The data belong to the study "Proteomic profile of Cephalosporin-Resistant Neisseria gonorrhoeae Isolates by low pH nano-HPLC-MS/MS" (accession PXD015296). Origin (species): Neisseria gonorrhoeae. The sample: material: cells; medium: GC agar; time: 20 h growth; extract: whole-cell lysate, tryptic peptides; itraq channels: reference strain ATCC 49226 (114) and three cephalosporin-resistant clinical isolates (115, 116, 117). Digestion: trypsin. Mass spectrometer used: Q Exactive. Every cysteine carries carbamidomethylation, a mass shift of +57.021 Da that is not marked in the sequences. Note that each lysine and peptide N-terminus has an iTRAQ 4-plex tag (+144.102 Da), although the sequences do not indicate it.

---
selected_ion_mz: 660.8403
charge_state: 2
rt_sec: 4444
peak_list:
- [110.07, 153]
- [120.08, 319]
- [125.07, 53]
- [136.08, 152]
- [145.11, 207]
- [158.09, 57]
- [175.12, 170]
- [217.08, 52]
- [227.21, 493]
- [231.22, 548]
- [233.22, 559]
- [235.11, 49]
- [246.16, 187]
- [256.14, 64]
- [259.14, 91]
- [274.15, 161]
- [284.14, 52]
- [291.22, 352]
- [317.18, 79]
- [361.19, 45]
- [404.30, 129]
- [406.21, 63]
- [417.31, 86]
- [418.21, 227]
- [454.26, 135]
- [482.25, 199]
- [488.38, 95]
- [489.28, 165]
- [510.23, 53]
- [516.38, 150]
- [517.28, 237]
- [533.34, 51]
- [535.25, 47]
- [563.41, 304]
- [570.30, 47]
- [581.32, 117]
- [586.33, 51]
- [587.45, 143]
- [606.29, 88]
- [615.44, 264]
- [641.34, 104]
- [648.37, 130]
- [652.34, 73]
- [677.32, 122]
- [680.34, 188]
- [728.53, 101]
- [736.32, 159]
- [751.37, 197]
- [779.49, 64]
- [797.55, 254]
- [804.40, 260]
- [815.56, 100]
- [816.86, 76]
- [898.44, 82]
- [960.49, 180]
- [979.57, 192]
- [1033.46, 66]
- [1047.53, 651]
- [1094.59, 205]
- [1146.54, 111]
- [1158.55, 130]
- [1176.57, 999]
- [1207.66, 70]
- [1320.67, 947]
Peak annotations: 120.08 is imm F, 136.08 is imm Y, 145.11 is cleaved tag, 158.09 is y1-NH3, 175.12 is y1, 246.16 is a1, 259.14 is y2-NH3, 274.15 is b1, 361.19 is b2, 406.21 is y3-NH3, 418.21 is b3, 489.28 is a4, 517.28 is b4, 570.30 is y4, 641.34 is y5, 652.34 is a5, 680.34 is b5, 751.37 is b6, 804.40 is y6, 898.44 is b7, 960.49 is y8, 1047.53 is y9, 1320.67 is precursor
Top candidate: ESGVYAFFTR
How sure: firm
Bonds covered: 8 of 9
Species: Neisseria gonorrhoeae
Observed mass: 1319.666 Da
Order not shown by the fragments: F8-T9